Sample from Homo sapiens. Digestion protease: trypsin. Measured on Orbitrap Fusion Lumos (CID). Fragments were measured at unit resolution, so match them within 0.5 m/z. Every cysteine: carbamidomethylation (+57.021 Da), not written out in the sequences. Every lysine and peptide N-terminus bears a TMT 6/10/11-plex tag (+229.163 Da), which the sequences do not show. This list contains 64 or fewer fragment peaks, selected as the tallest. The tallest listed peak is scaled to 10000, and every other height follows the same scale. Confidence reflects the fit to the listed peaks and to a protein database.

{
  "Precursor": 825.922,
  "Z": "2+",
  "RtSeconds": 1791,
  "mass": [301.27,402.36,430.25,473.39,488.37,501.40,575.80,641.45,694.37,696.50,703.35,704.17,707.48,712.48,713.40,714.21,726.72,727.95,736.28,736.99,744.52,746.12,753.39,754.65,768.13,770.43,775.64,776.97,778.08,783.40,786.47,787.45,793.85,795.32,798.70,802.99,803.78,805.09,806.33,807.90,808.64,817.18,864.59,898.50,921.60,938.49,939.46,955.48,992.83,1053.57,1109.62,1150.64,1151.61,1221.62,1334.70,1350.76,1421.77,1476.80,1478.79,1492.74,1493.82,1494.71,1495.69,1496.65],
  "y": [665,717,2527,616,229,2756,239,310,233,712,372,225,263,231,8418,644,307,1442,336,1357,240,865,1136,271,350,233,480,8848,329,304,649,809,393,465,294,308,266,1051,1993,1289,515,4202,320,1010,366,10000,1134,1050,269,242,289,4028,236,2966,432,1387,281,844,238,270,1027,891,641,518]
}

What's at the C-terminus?
Arginine, symbol R.

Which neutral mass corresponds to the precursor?
Subtract 1.00728 from the m/z and multiply the result by 2: 1649.829 Da.

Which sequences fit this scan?
AEAPDGQGPGPQAAR, 99%

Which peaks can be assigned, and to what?
696.50 is y7, 753.39 is y8, 938.49 is y10, 1053.57 is y11, 1150.64 is y12, 575.80 is y12++, 1221.62 is y13, 1350.76 is y14, 301.27 is b1, 430.25 is b2, 501.40 is b3, 713.40 is b5, 770.43 is b6, 898.50 is b7, 955.48 is b8, 1109.62 is b10, 1334.70 is b12, 1476.80 is b14, 402.36 is a2, 473.39 is a3, 817.18 is precursor-H2O++, 714.21 is b5 13C, 939.46 is y10 13C, 1151.61 is y12 13C

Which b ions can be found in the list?
b1, b2, b3, b5, b6, b7, b8, b10, b12 and b14.

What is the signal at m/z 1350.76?
m/z 1350.76 is assigned as y14, that is, the last 14 residues (EAPDGQGPGPQAAR), charge 1+.